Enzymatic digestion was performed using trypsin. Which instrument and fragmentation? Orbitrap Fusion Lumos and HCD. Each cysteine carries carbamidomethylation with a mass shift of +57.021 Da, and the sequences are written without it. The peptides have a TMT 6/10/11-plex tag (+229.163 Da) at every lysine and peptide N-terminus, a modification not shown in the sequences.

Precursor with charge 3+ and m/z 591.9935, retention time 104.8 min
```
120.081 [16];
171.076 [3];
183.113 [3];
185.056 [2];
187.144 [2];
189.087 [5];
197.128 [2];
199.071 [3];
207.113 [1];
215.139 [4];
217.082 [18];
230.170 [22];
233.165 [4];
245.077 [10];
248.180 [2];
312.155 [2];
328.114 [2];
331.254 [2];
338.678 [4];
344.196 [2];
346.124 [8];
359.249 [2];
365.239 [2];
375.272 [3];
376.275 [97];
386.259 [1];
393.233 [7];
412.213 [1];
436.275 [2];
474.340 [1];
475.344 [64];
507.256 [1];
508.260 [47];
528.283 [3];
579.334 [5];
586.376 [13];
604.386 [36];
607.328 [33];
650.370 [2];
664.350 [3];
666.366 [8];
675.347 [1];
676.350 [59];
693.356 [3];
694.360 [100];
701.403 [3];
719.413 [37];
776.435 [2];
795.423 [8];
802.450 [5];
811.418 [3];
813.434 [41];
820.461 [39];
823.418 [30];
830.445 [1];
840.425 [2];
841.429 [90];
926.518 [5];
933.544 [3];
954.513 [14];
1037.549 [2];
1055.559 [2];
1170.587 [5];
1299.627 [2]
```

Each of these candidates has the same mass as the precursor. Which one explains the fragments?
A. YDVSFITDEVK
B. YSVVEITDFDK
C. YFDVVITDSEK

Option A. How many b and y ions does each candidate match? 15 for A, 3 for B and 2 for C.

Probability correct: 0.99
Fragment annotation: immonium F 120.081, int(IT-CO) 187.144, int(TD-CO) 189.087, int(IT-H2O) 197.128, int(TD-H2O) 199.071, int(IT) 215.139, int(TD) 217.082, tag ion 230.170, int(DE) 245.077, int(TDE-H2O) 328.114, int(TDE) 346.124, y(1)-NH3 359.249, a(1) 365.239, y(1) 376.275, b(1) 393.233, y(2) 475.344, b(2) 508.260, a(3) 579.334, y(3)-H2O 586.376, y(3) 604.386, b(3) 607.328, a(4) 666.366, b(4)-H2O 676.350, b(4) 694.360, y(4)-H2O 701.403, y(4) 719.413, y(5)-H2O 802.450, a(5) 813.434, y(5) 820.461, b(5)-H2O 823.418, b(5) 841.429, a(6) 926.518, y(6) 933.544, b(6) 954.513, b(7)-H2O 1037.549, b(7) 1055.559, b(8) 1170.587, b(9) 1299.627